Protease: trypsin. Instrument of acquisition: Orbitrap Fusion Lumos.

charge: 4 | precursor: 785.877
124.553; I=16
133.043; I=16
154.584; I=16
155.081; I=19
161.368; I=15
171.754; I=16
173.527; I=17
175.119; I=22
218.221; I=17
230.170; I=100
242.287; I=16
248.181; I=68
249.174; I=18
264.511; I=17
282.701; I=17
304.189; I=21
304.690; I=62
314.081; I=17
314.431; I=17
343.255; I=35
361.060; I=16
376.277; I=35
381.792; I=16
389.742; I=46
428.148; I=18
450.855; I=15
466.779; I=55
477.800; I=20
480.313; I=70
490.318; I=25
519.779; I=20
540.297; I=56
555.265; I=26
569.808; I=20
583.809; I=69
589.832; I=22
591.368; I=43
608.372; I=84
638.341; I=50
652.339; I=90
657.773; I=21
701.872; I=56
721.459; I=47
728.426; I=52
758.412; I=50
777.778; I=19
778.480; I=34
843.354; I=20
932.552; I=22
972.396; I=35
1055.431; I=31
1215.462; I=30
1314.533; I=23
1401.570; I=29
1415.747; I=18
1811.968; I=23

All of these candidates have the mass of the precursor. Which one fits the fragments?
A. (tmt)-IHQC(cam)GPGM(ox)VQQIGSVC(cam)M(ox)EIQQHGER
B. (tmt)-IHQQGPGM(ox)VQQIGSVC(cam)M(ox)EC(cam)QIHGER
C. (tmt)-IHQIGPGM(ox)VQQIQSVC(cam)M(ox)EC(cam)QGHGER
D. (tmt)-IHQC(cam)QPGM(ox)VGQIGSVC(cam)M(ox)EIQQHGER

Option C. Ion matches (b and y): 5 for A, 5 for B, 15 for C and 5 for D.

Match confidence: 0.99
Fragment assignments: 133.043 is C(cam) immonium, 175.119 is y1, 230.170 is cleaved tag, 304.690 is b3(2+), 343.255 is b1, 389.742 is b5(2+), 466.779 is b7(2+), 480.313 is b2, 540.297 is b8(2+), 555.265 is y5, 589.832 is b9(2+), 608.372 is b3, 721.459 is b4, 778.480 is b5, 843.354 is y7, 932.552 is b7, 972.396 is y8, 1055.431 is y9-CH4SO, 1215.462 is y10-CH4SO, 1314.533 is y11-CH4SO, 1401.570 is y12-CH4SO